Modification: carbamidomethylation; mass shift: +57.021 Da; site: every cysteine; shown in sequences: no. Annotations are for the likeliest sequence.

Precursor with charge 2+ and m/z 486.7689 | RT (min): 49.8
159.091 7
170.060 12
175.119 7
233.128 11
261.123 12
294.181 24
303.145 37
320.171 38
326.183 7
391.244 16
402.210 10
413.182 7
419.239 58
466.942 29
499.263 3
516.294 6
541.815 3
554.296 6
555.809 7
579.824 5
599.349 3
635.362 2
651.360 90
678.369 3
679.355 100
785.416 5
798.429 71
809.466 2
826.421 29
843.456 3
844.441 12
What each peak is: 233.128 = PY-CO internal, 261.123 = PY internal, 294.181 = y2, 303.145 = b2-NH3, 320.171 = b2, 391.244 = a3, 402.210 = b3-NH3, 419.239 = b3, 499.263 = b4-NH3, 516.294 = b4, 554.296 = y4, 651.360 = a5, 679.355 = b5, 798.429 = a6, 809.466 = y6, 826.421 = b6
Putative peptide: YRVPYFK
Match confidence: 0.99
Close rivals: none found
Mods: none
Chemical formula: C49H69N11O10
Theoretical neutral mass: 971.5229 Da
Error: +0.4 ppm
Bonds covered: 6 of 6
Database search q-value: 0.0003
Protein match: Alpha-2-macroglobulin (LOC106580921, A0A1S3NRT6)
Residues: 446-452
Organism: Salmo salar
Order taken from the database: none

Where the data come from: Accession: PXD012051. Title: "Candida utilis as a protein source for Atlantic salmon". Derived from Salmo salar. Sample conditions: material: blood plasma. The enzyme used for digestion was trypsin. The experiment used Q Exactive as its mass spectrometer.